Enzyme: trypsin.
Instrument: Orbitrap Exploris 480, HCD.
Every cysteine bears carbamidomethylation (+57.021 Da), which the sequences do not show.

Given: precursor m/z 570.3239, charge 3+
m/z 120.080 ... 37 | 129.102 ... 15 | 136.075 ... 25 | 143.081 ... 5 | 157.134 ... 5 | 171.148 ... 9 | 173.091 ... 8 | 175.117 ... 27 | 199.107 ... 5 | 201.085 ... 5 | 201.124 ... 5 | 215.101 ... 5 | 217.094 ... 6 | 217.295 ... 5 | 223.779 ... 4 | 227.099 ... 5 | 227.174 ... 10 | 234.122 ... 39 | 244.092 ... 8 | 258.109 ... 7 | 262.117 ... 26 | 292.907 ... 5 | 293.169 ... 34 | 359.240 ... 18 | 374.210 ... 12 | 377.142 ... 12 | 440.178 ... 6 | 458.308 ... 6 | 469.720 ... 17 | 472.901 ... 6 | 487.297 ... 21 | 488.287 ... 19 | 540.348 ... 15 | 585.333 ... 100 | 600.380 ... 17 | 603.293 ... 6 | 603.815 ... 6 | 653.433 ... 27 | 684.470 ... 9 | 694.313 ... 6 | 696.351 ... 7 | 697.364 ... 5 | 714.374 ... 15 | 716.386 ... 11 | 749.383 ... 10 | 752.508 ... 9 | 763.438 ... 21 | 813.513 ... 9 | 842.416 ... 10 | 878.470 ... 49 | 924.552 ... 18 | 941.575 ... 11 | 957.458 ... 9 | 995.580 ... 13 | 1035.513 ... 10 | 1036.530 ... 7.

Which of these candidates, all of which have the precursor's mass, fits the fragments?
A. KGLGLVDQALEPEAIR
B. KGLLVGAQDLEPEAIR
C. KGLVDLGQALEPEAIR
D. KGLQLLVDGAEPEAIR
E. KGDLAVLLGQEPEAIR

Answer: D (KGLQLLVDGAEPEAIR).

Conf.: secure
Annotation:
y1 +R 175.12
y3 +AI 359.24
y4 +E 488.29
y5 +P 585.33
y5(2+) 293.17
y6 +E 714.37
y9 +DGA 957.46
b5 540.35
b6 +L 653.43
b7 +V 752.51
b9 +DG 924.55
b10 +A 995.58
int. DGA 244.09
int. GAE 258.11